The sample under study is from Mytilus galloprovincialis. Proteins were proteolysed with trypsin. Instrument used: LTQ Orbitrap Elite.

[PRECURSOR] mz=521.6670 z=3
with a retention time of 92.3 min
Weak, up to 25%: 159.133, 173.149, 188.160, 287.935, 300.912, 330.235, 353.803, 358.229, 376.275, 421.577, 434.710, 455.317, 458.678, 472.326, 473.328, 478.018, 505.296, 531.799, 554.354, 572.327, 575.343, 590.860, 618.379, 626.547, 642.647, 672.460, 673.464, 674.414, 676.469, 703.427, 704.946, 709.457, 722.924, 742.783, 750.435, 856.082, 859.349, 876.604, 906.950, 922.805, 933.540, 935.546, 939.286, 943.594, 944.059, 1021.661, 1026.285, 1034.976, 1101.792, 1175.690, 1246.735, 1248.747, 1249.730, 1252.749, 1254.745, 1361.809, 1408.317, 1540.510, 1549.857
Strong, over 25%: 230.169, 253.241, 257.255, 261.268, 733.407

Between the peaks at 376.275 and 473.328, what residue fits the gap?
Gap of 97.053 observed, consistent with residue mass 97.053 for proline (P).

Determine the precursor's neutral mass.
That works out to 1561.979 Da: (m/z − 1.00728) × 3.

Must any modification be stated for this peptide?
Yes. To report: a TMT 6/10/11-plex tag on the N-terminus, a TMT 6/10/11-plex tag on K6 and a TMT 6/10/11-plex tag on K8.

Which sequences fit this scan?
(tmt)-GAFLDK(tmt)PK(tmt) 0.99

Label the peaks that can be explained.
whole tag (230.169), a2 (330.235), b2 (358.229), y1 (376.275), y2-18 (455.317), y2 (473.328), b3 (505.296), b4 (618.379), b5 (733.407)

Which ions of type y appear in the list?
y1 and y2.

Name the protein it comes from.
Protein phosphatase 1B (MGAL_10B087211, A0A8B6FGQ8), residues 2 to 9.

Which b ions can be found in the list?
b2, b3, b4 and b5.

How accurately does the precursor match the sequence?
With a calculated m/z of 521.6673, the error comes to -0.6 ppm.